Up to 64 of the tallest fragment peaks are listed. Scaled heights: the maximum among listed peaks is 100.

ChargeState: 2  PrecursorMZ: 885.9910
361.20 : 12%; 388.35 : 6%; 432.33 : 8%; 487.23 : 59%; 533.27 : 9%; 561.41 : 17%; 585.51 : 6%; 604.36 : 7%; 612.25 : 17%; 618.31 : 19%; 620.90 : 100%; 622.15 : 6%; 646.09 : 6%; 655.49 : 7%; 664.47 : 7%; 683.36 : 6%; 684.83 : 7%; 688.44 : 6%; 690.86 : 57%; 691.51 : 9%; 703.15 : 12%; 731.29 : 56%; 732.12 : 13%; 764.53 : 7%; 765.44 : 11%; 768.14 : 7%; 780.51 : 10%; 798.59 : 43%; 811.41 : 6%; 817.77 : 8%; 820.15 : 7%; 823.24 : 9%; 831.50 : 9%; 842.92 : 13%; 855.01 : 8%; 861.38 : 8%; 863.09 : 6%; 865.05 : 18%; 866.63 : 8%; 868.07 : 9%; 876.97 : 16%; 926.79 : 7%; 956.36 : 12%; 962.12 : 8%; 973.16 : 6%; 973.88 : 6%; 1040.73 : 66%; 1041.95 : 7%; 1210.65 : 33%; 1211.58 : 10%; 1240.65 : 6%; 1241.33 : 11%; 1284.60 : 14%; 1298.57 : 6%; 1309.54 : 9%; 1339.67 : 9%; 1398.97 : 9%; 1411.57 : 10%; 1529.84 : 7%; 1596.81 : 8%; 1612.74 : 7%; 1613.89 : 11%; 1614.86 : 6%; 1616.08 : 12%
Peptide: (+229.16)-MAEGLPQQTLLGQR
Match confidence: confident, 99%
Modified residues: a TMT 6/10/11-plex tag on the N-terminus | Matched intensity: 33% | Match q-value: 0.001 | Measured neutral mass: 1769.967 Da | Stretches of unproven order: P6-Q7, Q8-L10, G12-Q13
Matched peaks: y9 1040.73, b5 731.29, y11 1210.65, b4 618.31, b3 561.41, prec-H2O++ 876.97, b5 isotope 732.12, b1 361.20, b7 956.36, b11 1411.57, y11 isotope 1211.58, a3 533.27, y12 1339.67, b13 1596.81, b2 432.33, b10 1298.57, b6-NH3 811.41

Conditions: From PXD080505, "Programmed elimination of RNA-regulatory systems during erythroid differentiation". The study covers Homo sapiens and Mus musculus. Experimental condition: material: sorted blood reticulocytes; method: TMT multiplexed, SPS-MS3 with FAIMS; fraction: BPRP fraction 07. Protein cleavage by trypsin. Fragmentation: CID. The fragment scans are low resolution (about ±0.5 m/z).